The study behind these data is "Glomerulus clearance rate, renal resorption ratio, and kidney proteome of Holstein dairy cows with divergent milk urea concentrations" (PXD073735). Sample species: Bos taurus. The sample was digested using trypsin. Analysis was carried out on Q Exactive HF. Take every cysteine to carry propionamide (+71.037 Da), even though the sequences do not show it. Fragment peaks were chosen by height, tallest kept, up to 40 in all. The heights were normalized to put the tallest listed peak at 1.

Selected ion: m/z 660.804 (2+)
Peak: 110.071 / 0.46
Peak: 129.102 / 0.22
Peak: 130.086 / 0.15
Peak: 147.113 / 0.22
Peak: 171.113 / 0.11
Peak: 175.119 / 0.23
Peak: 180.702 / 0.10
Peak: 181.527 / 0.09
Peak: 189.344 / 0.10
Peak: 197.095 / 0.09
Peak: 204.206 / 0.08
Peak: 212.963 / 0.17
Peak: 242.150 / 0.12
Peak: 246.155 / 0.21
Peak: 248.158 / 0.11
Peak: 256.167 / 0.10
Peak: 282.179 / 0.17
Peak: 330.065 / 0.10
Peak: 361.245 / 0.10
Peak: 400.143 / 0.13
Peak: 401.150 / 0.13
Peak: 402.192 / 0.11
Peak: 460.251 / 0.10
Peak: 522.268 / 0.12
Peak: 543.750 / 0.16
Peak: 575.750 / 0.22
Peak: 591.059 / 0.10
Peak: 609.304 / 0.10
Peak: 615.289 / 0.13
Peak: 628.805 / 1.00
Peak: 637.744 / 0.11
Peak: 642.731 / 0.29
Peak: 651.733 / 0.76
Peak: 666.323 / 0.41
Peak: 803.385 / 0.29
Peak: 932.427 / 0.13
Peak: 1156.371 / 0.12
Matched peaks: 175.119 [y1 +R], 522.268 [y4 +PYS], 609.304 [y5 +S], 666.323 [y6 +G], 803.385 [y7 +H], 402.192 [y7++], 932.427 [y8 +E], 575.750 [y10++ +AM[Oxidation]], 171.113 [b2 +GL], 242.150 [b3 +A], 543.750 [y10-CH4SO++], 628.805 [precursor-CH4SO++], 110.071 [imm H]
What it could be: {"GLAM[Oxidation]EHGSPYSR": "99%"}
Chemical formula: C55H85N17O19S
Explained intensity: 47%
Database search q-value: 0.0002
From protein: Plasmalemma vesicle associated protein (PLVAP, Q3ZC85)
Protein's organism: Bos taurus
Order not fixed by the main ion series: G1-L2, P9-S11